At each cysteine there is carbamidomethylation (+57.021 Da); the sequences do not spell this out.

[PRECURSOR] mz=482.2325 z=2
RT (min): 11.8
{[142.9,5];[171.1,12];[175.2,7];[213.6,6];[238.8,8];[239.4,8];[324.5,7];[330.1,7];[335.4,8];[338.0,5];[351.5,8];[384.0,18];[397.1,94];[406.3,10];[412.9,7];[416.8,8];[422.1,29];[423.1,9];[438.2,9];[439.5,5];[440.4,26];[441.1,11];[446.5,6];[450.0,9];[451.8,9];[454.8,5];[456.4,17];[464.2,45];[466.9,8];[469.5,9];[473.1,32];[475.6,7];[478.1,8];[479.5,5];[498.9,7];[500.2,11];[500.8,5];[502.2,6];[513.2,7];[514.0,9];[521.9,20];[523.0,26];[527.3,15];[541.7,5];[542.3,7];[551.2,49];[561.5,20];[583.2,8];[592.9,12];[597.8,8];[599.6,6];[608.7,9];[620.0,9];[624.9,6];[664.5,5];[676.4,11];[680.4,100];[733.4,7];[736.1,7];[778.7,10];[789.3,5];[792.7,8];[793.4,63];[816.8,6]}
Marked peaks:
y_1 +R: 175.2
y_3 +SC: 422.1
y_4 +E: 551.2
y_5 +E: 680.4
y_6 +I: 793.4
y_6(2+): 397.1
b_2 +AV: 171.1
b_5 +IEE: 542.3
b_7 +SC: 789.3
prec-H2O(2+): 473.1
y_3 iso1: 423.1
Candidate peptides:
#1 AVIEESCR (0.99)
Modifications: only the fixed ones
Monoisotopic mass: 962.4491 Da
Backbone bonds with an ion: 5 of 7
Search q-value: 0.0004
Source protein: Malonyl CoA-acyl carrier protein transacylase (C8U37_10976, A0A2T5IKG3)
Residues: 138-145
Protein's organism: Trichococcus patagoniensis
Neutral mass: 962.450 Da

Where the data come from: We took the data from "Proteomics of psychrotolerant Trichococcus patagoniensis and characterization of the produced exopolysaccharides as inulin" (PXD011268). Sampled organism(s): Trichococcus patagoniensis. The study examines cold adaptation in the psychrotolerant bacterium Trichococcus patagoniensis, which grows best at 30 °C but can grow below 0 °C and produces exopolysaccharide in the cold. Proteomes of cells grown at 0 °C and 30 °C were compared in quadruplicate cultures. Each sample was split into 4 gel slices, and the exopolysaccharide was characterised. The sample: strain: DSM 18806T; material: cells; treatment: growth at 30 °C; extract: French press lysate, in-gel tryptic digest; fraction: gel slice c. The proteins underwent trypsin digestion. Fragmentation by CID; spectra measured on LTQ Orbitrap. Expect fragment mass errors of up to 0.5 m/z.